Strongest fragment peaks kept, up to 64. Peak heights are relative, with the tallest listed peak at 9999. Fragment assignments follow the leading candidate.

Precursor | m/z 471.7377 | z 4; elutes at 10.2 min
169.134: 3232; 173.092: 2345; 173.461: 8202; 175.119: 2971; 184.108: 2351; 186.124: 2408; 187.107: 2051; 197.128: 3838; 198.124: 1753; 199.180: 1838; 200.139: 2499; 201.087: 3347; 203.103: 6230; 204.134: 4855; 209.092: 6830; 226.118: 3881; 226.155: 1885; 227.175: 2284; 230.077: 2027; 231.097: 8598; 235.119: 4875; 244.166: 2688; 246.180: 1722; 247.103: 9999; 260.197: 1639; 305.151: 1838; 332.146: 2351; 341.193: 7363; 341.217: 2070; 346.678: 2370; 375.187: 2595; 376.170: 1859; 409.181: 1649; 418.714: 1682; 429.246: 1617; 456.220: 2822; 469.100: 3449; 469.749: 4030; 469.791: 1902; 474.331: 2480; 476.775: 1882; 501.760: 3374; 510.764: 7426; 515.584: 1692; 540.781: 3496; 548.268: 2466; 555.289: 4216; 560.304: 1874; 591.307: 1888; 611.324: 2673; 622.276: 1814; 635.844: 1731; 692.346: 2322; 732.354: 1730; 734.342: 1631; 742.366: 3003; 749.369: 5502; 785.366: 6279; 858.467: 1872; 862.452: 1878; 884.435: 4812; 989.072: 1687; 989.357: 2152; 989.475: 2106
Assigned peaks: 204.134 = y(2) +GK, 341.193 = y(3) +H, 456.220 = y(4) +D, 555.289 = y(5) +V, 692.346 = y(6) +H, 346.678 = y(6)²⁺, 749.369 = y(7) +G, 375.187 = y(7)²⁺, 862.452 = y(8) +I, 510.764 = y(10)²⁺ +GT, 515.584 = y(14)³⁺, 376.170 = b(6)²⁺, 186.124 = y(2)-H2O, 187.107 = y(2)-NH3, 501.760 = y(10)-H2O²⁺, 226.118 = b(2)-NH3, 409.181 = GHVD internal, 622.276 = PHC[+57.0215]NI internal
Matches:
* NKPHC[+57.0215]NIGTIGHVDHGK - almost certain
Elemental formula: C79H126N28O24S
Precursor mass error: -0.2 ppm
Bond coverage: 10 of 16
Precursor neutral mass: 1882.922 Da
Order not shown by the fragments: N1-P3, H4-N6, G8-T9, G16-K17

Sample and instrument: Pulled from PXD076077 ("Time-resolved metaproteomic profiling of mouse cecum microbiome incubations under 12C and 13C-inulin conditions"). Digestion was done with trypsin. Acquisition details: instrument Orbitrap Fusion, fragmentation HCD.